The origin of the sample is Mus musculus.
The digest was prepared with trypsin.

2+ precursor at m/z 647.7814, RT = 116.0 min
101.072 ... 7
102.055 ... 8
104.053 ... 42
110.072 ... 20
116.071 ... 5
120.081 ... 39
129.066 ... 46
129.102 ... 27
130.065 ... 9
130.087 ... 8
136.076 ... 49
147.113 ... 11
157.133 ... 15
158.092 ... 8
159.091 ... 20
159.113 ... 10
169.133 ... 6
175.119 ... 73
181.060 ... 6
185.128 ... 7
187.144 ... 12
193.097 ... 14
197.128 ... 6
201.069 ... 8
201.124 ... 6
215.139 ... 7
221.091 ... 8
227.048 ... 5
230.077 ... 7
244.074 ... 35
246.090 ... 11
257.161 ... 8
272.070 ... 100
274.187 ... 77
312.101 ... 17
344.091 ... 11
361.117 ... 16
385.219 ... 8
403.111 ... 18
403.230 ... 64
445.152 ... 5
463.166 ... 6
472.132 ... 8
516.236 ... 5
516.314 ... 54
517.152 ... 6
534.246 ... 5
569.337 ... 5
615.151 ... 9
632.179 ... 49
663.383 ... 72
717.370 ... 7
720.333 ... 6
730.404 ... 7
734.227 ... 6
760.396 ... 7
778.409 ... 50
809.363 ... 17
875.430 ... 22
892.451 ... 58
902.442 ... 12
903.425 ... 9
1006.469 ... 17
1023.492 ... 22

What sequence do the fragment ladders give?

With a charge of 2+, the precursor at m/z 647.7814 amounts to 1293.548 Da as a neutral molecule.

The y ions, taken from the C-terminus, build up from water plus a proton (19.018):
y1 175.119: +156.101 = R
y2 274.187: +99.068 = V
y3 403.230: +129.043 = E
y4 516.314: +113.084 = L/I
y5 663.383: +147.069 = F
y6 778.409: +115.026 = D
y7 892.451: +114.042 = N
y8 1023.492: +131.041 = M
Beyond the last y ion, up to the whole peptide (MH+): 271.06 = an open gap

From a start of one proton (1.007), the b ions read from the N-terminal end:
b(n) 272.070: +271.063 = an open gap
b(n) 403.111: +131.041 = M
b(n) 517.152: +114.041 = N
b(n) 632.179: +115.027 = D

Reading, N- to C-terminus: [gap 271.063]MNDFLEVR (unresolved stretches are given as masses). L = Leu or Ile.

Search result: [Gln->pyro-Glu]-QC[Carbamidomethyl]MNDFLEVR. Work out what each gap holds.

- [Gln->pyro-Glu]-QC[Carbamidomethyl]: calculated 271.063, observed 271.063
Calculated mass 1293.548 Da; observed 1293.548 Da.

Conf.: 0.99
Assignments: 101.072 = immonium Q, 102.055 = immonium E, 104.053 = immonium M, 120.081 = immonium F, 158.092 = y1-NH3, 175.119 = y1, 230.077 = internal-ND, 244.074 = a2, 246.090 = internal-MN, 257.161 = y2-NH3, 272.070 = b2, 274.187 = y2, 361.117 = internal-MND, 385.219 = y3-H2O, 403.111 = b3, 403.230 = y3, 516.314 = y4, 517.152 = b4, 615.151 = b5-NH3, 632.179 = b5, 663.383 = y5, 760.396 = y6-H2O, 778.409 = y6, 875.430 = y7-NH3, 892.451 = y7, 1006.469 = y8-NH3, 1023.492 = y8